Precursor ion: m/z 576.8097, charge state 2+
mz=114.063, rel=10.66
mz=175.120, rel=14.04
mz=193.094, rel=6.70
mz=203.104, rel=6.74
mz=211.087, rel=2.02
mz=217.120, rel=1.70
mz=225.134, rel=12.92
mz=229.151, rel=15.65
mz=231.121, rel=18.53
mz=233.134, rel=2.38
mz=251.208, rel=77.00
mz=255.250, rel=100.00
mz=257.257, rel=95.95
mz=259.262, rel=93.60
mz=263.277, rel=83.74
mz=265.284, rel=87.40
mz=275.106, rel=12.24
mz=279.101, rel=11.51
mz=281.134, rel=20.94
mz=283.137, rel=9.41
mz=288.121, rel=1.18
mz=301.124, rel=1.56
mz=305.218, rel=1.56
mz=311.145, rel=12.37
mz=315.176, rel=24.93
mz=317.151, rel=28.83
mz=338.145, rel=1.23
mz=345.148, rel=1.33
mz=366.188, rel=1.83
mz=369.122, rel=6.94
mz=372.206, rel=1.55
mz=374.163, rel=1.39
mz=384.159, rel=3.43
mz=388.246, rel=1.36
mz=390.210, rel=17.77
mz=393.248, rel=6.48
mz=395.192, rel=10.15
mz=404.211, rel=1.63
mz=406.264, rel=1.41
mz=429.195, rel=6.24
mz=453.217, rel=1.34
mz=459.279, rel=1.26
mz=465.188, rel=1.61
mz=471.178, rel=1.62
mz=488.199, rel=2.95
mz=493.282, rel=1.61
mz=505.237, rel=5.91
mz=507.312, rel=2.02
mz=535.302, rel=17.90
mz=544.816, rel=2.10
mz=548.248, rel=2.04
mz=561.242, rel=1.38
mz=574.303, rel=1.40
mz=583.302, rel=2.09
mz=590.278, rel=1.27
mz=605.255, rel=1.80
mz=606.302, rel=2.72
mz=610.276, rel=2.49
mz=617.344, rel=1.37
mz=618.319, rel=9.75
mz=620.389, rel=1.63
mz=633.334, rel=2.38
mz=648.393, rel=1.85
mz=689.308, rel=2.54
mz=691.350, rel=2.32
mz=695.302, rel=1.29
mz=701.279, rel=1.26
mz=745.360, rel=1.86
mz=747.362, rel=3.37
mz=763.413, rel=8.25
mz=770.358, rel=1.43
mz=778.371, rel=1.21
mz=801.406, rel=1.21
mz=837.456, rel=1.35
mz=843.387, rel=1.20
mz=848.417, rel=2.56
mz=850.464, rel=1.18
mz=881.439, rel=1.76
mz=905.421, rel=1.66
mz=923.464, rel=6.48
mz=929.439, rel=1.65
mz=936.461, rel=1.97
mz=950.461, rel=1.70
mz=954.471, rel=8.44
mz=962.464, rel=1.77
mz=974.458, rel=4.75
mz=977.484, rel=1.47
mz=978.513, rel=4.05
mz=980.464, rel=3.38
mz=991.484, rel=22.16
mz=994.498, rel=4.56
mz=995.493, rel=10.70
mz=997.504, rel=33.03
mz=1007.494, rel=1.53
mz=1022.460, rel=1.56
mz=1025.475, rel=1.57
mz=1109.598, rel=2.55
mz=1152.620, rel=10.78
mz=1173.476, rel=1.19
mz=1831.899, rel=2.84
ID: [TMTpro]-TEIDNTR
Match confidence: high, 90%
Formula: C41[13C]7H82N12[15N]2O18
Mass error: -5.1 ppm
Matched intensity: 10%
Observed mass: 1151.605 Da
Residues whose order the peaks leave open: N5-T6
Peak annotations:
  175.12 y1
  372.21 y3-H2O
  390.21 y3
  406.26 b1
  505.24 y4
  507.31 a2
  535.30 b2
  618.32 y5
  620.39 a3
  648.39 b3
  747.36 y6
  763.41 b4
  978.51 b6
  1152.62 prec

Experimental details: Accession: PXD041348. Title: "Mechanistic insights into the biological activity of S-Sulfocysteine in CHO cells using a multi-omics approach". The sample was obtained from Cricetulus griseus. Recorded for this sample: run type: fraction series; strain: CHO-K1 GS; material: cells; extract: tryptic peptides, high pH reversed-phase fraction; fraction: fraction 1. Proteins were proteolysed with trypsin. Analysis was carried out on timsTOF Pro.